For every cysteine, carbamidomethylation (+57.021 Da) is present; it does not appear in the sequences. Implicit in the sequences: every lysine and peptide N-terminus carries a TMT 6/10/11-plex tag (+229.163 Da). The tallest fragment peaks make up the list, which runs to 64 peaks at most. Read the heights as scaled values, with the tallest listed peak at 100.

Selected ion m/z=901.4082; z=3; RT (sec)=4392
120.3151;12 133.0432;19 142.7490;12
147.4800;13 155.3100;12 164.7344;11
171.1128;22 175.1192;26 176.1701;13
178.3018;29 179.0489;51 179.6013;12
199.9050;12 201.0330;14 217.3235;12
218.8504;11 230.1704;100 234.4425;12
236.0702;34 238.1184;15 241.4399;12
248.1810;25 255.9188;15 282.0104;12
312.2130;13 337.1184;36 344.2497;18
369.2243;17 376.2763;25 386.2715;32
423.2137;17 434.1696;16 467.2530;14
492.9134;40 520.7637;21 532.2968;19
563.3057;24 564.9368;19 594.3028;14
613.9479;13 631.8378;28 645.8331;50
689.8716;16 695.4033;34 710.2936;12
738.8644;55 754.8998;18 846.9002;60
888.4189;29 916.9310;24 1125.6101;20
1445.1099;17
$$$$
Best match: RPPDAGGCLHADTDM[Oxidation]GVLCPTGC (probable, 90%)
Formula: C106[13C]4H177N32[15N]O38S4 | Monoisotopic mass: 2701.1920 Da | Share of listed intensity explained: 42% | Cleavages seen: 10 of 22 | Protein: Fibrinogen beta chain (Fgb, Q8K0E8) | Residues: 78-100 | Protein's organism: Mus musculus | Precursor neutral mass: 2701.203 Da | Residues whose order the peaks leave open: P2-D4, A5-C8, L9-H10, A11-D12, T13-D14, M15-C19
Marked peaks: 133.04 is imm. C(cam); 179.05 is y1; 230.17 is tag ion; 236.07 is y2; 337.12 is y3; 386.27 is b1; 434.17 is y4; 520.76 is b8++; 645.83 is b10++; 695.40 is b4; 738.86 is b12++; 846.90 is b14++

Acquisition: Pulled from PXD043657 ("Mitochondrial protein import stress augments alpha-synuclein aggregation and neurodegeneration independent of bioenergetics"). Taxon: Mus musculus. Sample details: material: spinal cord, Triton X-100 insoluble fraction; extract: 0.5% Triton X-100 insoluble fraction. Protein digestion was performed with trypsin. Spectra were acquired on Orbitrap Fusion Lumos.